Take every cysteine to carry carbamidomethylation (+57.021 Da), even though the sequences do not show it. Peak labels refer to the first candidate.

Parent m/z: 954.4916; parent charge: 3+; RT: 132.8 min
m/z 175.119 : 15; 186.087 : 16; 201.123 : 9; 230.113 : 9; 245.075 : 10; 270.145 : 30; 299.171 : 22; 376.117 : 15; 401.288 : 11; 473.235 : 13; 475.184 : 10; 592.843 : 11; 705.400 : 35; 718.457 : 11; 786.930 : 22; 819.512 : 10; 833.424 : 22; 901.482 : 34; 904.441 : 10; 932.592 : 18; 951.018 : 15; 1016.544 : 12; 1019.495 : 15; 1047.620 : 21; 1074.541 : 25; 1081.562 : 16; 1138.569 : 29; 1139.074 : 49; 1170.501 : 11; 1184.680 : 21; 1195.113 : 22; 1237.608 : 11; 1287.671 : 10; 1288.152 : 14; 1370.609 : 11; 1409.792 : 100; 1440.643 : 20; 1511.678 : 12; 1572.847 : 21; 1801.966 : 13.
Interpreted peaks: [(175.12, "y1 +R"), (401.29, "y3 +LL"), (718.46, "y6 +GFI"), (819.51, "y7 +T"), (932.59, "y8 +L"), (1047.62, "y9 +D"), (1184.68, "y10 +H"), (592.84, "y10++"), (1409.79, "y12 +PQ"), (705.40, "y12++"), (1572.85, "y13 +Y"), (786.93, "y13++"), (1801.97, "y15 +TQ"), (901.48, "y15++"), (951.02, "y16++ +V"), (1016.54, "y17++ +M"), (1138.57, "y19++ +DE"), (1195.11, "y20++ +I"), (473.24, "b5"), (270.15, "b3-H2O"), (186.09, "internal GQ"), (201.12, "internal SL"), (230.11, "internal TQ"), (245.08, "internal DE"), (299.17, "internal LGQ"), (376.12, "internal DEM"), (475.18, "internal DEMV"), (1139.07, "y19++ M+1")]
Candidate peptides:
1. SSLGQIDEMVTQYPQHDLTGFILLR [very high]
Mods: none
Formula: C127H201N33O40S
Calculated mass: 2860.4429 Da
Precursor error: +3.5 ppm
Intensity explained: 77%
Protein's organism: Bdellovibrio bacteriovorus
Observed mass: 2860.453 Da
Stretches of unproven order: S1-Q5, D7-E8, T11-Q12, P14-Q15, G20-I22

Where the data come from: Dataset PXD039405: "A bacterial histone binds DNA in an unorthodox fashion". The sample: organism: Bdellovibrio bacteriovorus; material: cells; extract: whole cell extract; method: Q Exactive, HCD, 120 min gradient. Proteolysis was carried out with trypsin. The peptide ions were fragmented by HCD.